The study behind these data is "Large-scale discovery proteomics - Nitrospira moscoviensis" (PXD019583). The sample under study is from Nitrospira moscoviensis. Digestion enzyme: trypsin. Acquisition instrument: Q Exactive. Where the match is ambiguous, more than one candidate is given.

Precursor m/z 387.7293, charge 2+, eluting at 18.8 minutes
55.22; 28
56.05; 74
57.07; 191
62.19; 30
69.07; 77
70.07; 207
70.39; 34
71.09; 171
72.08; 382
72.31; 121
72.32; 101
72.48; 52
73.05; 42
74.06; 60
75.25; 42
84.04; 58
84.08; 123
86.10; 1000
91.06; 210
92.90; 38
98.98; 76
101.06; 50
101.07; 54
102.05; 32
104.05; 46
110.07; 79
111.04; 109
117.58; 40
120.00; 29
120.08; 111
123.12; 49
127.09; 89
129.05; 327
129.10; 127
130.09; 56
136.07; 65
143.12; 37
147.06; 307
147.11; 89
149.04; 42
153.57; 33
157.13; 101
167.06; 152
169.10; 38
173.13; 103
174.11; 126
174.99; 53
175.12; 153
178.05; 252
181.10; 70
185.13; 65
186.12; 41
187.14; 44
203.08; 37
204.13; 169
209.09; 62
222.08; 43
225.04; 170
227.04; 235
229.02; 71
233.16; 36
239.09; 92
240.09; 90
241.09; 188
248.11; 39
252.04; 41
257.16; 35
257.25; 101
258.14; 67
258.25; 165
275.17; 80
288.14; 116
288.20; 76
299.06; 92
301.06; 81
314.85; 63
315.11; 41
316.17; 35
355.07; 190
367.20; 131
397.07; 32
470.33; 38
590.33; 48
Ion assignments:
- 147.11: y1 +K
- 275.17: y2 +Q
- 590.33: y5 +AMI
- 185.13: b2 +IA
- 129.10: y1-H2O
- 130.09: y1-NH3
- 257.16: y2-H2O
- 258.14: y2-NH3
- 157.13: a2
- 84.04: Q-NH3 immonium
- 84.08: K-NH3 immonium
- 86.10: L/I immonium
- 101.07: Q immonium
- 104.05: M immonium
Proposed peptide: IAAMIQK
Probability: 70%
Alternative assignments: another sequence or form (30%)
Precursor neutral mass: 773.444 Da